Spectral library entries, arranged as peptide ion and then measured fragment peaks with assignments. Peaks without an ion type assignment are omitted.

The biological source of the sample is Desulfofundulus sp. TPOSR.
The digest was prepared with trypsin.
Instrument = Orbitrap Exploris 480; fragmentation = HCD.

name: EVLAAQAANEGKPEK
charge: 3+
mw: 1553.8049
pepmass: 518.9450
productMz: [101.071,102.056,115.087,129.103,130.088,143.083,147.113,157.135,172.108,185.129,186.089,186.124,200.103,201.124,211.109,227.105,229.119,257.126,258.148,271.141,324.193,355.197,373.209,395.233,401.210,429.212,472.249,527.271,527.767,536.279,558.324,571.795,607.315,663.855,687.374,801.407,872.450,926.470,943.489,1071.557]
relInt: [25.0,10.6,11.4,47.9,14.3,13.2,24.8,19.8,6.2,26.5,8.4,5.6,32.3,100.0,14.0,7.9,28.4,10.6,13.7,26.2,49.1,5.2,53.3,14.7,5.5,6.1,18.1,30.0,49.6,24.9,26.4,48.1,41.0,30.0,16.7,33.6,49.0,5.8,67.2,11.8]
label: ["Q immonium","a1","internal-AA-CO","y1-H2O","y1-NH3","internal-AA","y1","internal-LA-CO","internal-AQ-CO","internal-LA","internal-AN","internal-GK","internal-AQ","a2","b2-H2O","internal-PE","b2","internal-AAN","y2-H2O","internal-AAQ","b3-H2O","y3-H2O","y3","b4-H2O","y7 2+","internal-NEGK","y9 2+","y10-H2O 2+","y10-NH3 2+","y10 2+","y5","y11 2+","y12 2+","y13 2+","y6","y7","y8","y9-NH3","y9","y10"]
Est. probability: 0.99

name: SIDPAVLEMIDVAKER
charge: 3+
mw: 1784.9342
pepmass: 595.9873
productMz: [102.056,104.054,173.129,175.120,201.124,316.151,545.787,602.337,651.863,687.389,717.391,727.395,735.907,736.408,830.475,961.519,1090.554,1203.652,1302.730]
relInt: [9.3,10.4,100.0,15.9,33.0,11.4,8.6,25.5,10.8,8.3,17.0,7.1,25.6,38.3,13.9,19.3,40.5,35.3,9.2]
label: ["E immonium","M immonium","a2","y1","b2","b3","y9 2+","y10 2+","y11 2+","y12 2+","y6","y13-NH3 2+","y13 2+","y13 2+ M+1","y7","y8","y9","y10","y11"]
Est. probability: 0.99

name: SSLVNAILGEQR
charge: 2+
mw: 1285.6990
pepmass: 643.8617
productMz: [101.072,102.055,175.120,270.145,288.157,303.179,484.241,489.245,602.326,715.415,786.448,900.493,999.562]
relInt: [9.9,19.8,28.9,55.9,25.9,8.7,9.2,45.9,59.8,40.9,25.1,100.0,35.0]
label: ["Q immonium","E immonium","y1","b3-H2O","b3","y2","b5-NH3","y4","y5","y6","y7","y8","y9"]
Est. probability: 0.99